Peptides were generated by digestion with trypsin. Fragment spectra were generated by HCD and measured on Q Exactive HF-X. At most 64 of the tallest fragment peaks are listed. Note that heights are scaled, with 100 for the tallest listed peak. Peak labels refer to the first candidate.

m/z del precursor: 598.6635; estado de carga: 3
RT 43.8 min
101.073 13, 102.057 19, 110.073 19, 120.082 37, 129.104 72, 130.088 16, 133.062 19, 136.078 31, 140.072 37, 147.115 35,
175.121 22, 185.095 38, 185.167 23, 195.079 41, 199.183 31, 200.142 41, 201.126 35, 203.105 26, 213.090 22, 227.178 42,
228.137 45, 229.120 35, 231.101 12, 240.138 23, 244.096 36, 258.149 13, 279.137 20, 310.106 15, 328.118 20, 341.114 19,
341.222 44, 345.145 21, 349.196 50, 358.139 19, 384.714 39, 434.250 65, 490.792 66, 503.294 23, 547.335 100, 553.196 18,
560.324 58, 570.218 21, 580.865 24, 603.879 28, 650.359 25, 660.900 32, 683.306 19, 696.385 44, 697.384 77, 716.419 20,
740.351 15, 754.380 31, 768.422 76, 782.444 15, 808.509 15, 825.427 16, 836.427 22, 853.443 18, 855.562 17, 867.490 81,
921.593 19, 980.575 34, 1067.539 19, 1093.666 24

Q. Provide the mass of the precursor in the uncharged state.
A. (m/z − 1.00728) × 3 = 1792.969 Da.

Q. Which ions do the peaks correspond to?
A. 547.335: y(10)^2, 867.490: y(8), 697.384: y(6), 768.422: y(7), 490.792: y(9)^2, 434.250: y(8)^2, 560.324: y(5), 349.196: y(6)^2, 228.137: internal-NI, 341.222: internal-NIL, 227.178: internal-IL, 200.142: internal-NI-CO, 384.714: y(7)^2, 244.096: internal-DQ, 980.575: y(9), 660.900: y(12)^2, 199.183: internal-IL-CO, 603.879: y(11)^2, 203.105: a(2), 1093.666: y(10), 175.121: y(1), 213.090: b(2)-H2O, 345.145: internal-TDQ, 570.218: b(5)-H2O, 716.419: y(13)-NH3^2, 328.118: b(3)-H2O, 102.057: a(1), 110.073: Imm-H, 683.306: b(6)-H2O, 358.139: internal-DQN, 782.444: y(14)^2, 101.073: Imm-Q, 231.101: b(2)

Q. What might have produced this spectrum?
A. ETDQNILIVAHGNTIR
Estimated probability: 99%

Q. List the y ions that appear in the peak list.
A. y1, y5, y6, y7, y8, y9, y10, y11, y12 and y14.